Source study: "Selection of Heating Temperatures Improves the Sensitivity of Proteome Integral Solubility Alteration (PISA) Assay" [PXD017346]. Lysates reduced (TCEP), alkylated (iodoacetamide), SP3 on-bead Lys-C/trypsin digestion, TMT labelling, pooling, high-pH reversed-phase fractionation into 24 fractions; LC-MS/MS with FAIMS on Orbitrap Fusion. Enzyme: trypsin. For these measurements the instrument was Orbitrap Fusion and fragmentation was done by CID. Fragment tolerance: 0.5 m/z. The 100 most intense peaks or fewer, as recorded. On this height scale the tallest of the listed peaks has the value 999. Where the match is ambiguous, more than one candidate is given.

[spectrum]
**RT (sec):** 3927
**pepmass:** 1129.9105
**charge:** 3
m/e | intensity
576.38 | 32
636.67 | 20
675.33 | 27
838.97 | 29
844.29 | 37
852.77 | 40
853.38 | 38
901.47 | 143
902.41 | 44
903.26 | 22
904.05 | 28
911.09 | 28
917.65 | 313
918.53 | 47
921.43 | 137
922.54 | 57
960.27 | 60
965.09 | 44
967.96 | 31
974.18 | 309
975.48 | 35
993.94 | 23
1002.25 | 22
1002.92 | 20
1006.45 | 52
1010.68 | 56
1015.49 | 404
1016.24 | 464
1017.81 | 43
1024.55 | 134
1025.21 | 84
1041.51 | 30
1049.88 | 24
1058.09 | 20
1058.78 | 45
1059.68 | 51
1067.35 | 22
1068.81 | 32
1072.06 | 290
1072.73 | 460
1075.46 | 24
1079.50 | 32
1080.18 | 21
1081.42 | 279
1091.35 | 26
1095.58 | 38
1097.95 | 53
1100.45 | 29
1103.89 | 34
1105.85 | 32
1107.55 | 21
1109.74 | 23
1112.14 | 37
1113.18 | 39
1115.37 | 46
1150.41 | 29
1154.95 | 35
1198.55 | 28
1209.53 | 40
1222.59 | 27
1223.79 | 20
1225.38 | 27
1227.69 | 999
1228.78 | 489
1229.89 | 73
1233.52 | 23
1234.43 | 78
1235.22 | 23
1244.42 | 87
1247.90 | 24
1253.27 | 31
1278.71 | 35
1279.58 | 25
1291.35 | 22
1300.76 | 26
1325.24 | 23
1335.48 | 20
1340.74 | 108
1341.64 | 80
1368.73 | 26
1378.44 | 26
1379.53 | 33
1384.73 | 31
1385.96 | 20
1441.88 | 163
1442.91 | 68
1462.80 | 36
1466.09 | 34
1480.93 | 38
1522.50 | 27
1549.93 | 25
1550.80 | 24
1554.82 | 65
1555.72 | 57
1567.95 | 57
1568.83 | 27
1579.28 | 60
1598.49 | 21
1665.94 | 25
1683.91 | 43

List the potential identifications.
[+229.1629]-GYWGLDASAQTTSHELTIPNDLIGC[+57.0215]IIGR
Confidence: secure, 99%
Next best: none

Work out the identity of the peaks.
901.47 is y8 | 1227.69 is y11 | 1340.74 is y12 | 1441.88 is y13 | 1554.82 is y14 | 1683.91 is y15 | 911.09 is y16++ | 1198.55 is y22++ | 921.43 is b6 | 1079.50 is b8 | 917.65 is b15++ | 974.18 is b16++ | 1024.55 is b17++ | 1081.42 is b18++ | 1244.42 is b21++ | 1015.49 is b17-H2O++ | 1072.06 is b18-H2O++ | 902.41 is y8 isotope | 922.54 is b6 isotope | 1228.78 is y11 isotope | 1341.64 is y12 isotope | 1442.91 is y13 isotope | 1555.72 is y14 isotope

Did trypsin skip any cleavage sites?
Missed sites: 0.